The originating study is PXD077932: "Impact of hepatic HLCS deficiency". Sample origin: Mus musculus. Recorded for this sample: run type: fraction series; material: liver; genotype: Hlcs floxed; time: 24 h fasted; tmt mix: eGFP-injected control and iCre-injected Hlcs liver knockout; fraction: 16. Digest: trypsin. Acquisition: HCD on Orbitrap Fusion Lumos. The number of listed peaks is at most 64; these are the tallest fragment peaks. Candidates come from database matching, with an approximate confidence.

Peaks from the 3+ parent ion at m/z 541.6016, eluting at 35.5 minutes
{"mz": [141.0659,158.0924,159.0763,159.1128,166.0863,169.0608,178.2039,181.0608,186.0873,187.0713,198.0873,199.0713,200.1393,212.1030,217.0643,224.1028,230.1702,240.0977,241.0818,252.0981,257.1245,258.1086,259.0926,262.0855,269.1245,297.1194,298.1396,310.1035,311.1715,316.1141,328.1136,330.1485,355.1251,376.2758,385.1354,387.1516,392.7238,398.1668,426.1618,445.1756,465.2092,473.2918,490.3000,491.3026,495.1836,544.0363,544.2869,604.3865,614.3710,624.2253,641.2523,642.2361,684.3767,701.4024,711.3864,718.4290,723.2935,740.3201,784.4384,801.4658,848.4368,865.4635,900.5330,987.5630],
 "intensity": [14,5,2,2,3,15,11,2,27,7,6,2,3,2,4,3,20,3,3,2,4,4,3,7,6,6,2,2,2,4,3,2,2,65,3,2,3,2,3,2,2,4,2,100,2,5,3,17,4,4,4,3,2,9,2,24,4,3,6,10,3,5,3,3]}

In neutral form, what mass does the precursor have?
That works out to 1621.783 Da: (m/z − 1.00728) × 3.

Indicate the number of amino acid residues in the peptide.
The peptide is 13 residues long.

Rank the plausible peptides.
ANAGEESVM(ox)NLDK(tmt)
Reliability: secure, 99%

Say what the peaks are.
y1 +K(tmt) 376.2758, y2 +D 491.3026, y3 +L 604.3865, y4 +N 718.4290, y5 +M(ox) 865.4635, b2 +AN 186.0873, b3 +A 257.1245, y2-H2O 473.2918, y4-NH3 701.4024, y5-CH4SO 801.4658, y5-NH3 848.4368, y6-CH4SO 900.5330, y7-CH4SO 987.5630, b2-NH3 169.0608, b3-NH3 240.0977, b4-NH3 297.1194, b5-NH3 426.1618, b7-H2O 641.2523, b7-NH3 642.2361, b8-H2O 740.3201, a2 158.0924, int GE-CO 159.0763, int GE 187.0713, int EE-H2O 241.0818, int AGE 258.1086, int EE 259.0926, int M(ox)N 262.0855, int GEE 316.1141, int AGEE 387.1516, whole tag 230.1702